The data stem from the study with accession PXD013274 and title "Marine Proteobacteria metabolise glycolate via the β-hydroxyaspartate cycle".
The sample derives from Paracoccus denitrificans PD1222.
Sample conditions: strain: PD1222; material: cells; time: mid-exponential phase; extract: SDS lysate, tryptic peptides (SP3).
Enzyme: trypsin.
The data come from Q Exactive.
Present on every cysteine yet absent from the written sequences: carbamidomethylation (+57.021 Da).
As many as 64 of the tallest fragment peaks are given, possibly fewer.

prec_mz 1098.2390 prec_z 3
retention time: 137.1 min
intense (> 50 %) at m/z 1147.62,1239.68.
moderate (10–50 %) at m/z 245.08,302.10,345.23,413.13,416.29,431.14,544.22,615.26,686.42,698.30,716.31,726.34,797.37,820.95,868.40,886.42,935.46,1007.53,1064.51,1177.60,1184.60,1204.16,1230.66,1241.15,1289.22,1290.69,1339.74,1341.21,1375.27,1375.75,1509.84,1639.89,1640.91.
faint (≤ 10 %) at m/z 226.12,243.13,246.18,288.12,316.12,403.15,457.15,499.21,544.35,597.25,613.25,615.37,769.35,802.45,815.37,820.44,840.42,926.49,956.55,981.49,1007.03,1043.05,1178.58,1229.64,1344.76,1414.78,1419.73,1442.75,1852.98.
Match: DGEELATVALPIAGLMSDRPAAEVAEAAQGIVK (probable, 90%)
Formula: C142H238N38O49S
Matched intensity: 64%
Bonds covered: 14 of 32
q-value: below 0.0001
Organism: Paracoccus denitrificans
Neutral mass: 3291.695 Da
Peaks accounted for: 243.13 [int. EL], 246.18 [y2], 302.10 [b3], 316.12 [int. GEE], 403.15 [a4], 413.13 [b4-H2O], 416.29 [y4], 431.14 [b4], 544.22 [b5], 544.35 [y5], 597.25 [b6-H2O], 615.26 [b6], 686.42 [y7], 698.30 [b7-H2O], 716.31 [b7], 797.37 [b8-H2O], 815.37 [b8], 868.40 [b9-H2O], 886.42 [b9], 981.49 [b10-H2O], 1007.03 [y20^2], 1007.53 [y20^2 M+1], 1147.62 [y23^2], 1204.16 [y24^2], 1230.66 [y25-H2O^2], 1239.68 [y25^2], 1289.22 [y26^2], 1339.74 [y27^2], 1375.27 [y28^2], 1509.84 [y15]